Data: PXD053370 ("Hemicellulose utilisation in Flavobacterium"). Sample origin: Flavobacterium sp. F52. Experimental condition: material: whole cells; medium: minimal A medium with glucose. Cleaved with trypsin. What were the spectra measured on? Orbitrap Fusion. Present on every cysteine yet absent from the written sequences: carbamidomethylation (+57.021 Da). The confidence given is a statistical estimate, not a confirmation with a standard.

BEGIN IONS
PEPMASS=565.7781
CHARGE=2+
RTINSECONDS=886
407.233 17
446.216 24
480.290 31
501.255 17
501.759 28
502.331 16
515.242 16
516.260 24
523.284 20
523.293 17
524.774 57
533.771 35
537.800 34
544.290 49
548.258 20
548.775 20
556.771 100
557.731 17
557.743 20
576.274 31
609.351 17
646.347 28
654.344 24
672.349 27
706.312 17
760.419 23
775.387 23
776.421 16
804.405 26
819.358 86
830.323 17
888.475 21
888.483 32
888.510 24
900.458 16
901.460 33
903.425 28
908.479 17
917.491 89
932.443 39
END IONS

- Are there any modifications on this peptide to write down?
  The answer is yes: oxidation on M7.

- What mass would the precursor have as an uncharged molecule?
  1129.542 Da. Working: subtract the proton mass 1.00728 from the m/z, then multiply by 2.

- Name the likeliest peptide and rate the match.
  ETDLQHM[Oxidation]LK
Probability correct: 99%

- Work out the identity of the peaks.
  y3+ 407.233; y4-CH4SO+ 480.290; y8++ 501.255; y4+ 544.290; parent-H2O++ 556.771; y5+ 672.349; b6-H2O+ 706.312; y7+ 900.458

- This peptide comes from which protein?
  Glycine dehydrogenase (decarboxylating) (gcvP, A0AAC9D079, Flavobacterium anhuiense), residues 29 to 37.

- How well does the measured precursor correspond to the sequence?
  Calculated m/z: 565.7792; error: -1.9 ppm.

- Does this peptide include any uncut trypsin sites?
  No site was missed.